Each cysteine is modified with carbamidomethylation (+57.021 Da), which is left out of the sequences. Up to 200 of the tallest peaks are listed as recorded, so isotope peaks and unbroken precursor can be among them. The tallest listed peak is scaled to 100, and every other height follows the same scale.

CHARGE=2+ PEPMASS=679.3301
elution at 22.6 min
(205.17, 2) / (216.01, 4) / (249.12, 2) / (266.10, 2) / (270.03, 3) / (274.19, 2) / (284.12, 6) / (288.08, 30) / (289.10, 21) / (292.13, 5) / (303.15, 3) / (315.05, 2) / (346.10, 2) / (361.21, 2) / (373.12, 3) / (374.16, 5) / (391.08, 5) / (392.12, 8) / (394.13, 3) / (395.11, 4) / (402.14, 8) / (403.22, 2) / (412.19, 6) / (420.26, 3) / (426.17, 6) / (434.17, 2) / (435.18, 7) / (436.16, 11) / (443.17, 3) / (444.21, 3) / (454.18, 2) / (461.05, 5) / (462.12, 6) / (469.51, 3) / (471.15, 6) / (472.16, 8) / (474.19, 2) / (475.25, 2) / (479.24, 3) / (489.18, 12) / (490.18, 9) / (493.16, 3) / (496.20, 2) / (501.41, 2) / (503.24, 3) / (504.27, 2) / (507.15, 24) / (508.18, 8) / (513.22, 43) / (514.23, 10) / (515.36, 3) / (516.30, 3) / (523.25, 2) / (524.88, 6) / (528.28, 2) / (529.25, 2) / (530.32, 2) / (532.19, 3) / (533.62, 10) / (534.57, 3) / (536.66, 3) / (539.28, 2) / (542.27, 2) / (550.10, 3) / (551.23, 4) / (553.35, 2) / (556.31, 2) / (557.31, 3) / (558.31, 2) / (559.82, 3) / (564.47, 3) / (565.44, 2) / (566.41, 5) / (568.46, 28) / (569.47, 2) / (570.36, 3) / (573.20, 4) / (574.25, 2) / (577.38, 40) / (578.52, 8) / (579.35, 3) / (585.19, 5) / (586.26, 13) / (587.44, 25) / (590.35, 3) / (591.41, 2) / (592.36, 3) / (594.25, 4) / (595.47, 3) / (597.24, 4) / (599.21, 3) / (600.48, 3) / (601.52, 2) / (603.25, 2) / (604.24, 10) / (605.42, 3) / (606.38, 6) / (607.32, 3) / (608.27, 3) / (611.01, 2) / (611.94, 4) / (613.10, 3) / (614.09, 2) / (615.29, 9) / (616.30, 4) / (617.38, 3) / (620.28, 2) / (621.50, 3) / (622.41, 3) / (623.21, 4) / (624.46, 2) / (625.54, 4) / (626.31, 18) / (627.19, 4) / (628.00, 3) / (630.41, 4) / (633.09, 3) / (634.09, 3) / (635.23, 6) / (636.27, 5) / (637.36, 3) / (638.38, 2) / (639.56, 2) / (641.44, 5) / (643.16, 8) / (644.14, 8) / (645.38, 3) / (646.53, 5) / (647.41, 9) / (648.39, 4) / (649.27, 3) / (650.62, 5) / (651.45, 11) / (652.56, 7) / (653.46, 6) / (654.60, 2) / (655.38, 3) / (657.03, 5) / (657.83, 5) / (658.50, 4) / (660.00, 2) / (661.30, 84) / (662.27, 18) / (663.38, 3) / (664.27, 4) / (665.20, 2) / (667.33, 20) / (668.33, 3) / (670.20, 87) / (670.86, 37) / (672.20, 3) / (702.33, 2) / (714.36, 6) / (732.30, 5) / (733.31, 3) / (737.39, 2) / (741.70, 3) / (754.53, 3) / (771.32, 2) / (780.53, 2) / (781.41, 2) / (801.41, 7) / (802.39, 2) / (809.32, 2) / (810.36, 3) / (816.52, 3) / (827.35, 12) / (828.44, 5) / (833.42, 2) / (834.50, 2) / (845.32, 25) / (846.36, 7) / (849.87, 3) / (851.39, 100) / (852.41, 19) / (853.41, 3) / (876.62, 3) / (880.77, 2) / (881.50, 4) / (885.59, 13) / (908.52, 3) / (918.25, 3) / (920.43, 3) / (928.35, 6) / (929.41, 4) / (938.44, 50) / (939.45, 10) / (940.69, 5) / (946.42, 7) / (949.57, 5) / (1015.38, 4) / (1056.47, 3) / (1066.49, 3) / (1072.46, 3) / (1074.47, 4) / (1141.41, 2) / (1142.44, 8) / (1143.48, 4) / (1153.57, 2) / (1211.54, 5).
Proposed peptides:
1. GFSQSPQLTQHQ (near certain)
PTMs: none
Error: +2.5 ppm
Matched intensity: 42%
Bonds covered: 10 of 11
Cleavage: one end was not made by the enzyme
Peak labels: 851.39 = y7 | 670.20 = prec-18(2+) | 938.44 = y8 | 513.22 = y4 | 577.38 = y10(2+) | 568.46 = y10-18(2+) | 845.32 = b8 | 507.15 = b5 | 852.41 = y7 iso1 | 626.31 = y5 | 586.26 = b6-18 | 489.18 = b5-18 | 827.35 = b8-18 | 939.45 = y8 iso1 | 604.24 = b6 | 514.23 = y4 iso1 | 508.18 = b5 iso1 | 392.12 = a4 | 402.14 = b4-18 | 946.42 = b9 | 846.36 = b8 iso1 | 412.19 = y3 | 284.12 = y2 | 732.30 = b7 | 292.13 = b3 | 1211.54 = b11 | 1074.47 = b10 | 627.19 = y5 iso1 | 733.31 = b7 iso1 | 479.24 = a5 | 1056.47 = b10-18 | 920.43 = y8-18 | 1066.49 = y9 | 605.42 = b6 iso1 | 833.42 = y7-18 | 1153.57 = y10 | 205.17 = b2

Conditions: Sample details: run type: standard; material: synthetic tryptic peptide pool. Note that the data were acquired on Orbitrap Fusion ETD with CID fragmentation. Low-resolution MS/MS; allow 0.5 m/z on fragment masses. Sample: chemically synthesised peptides.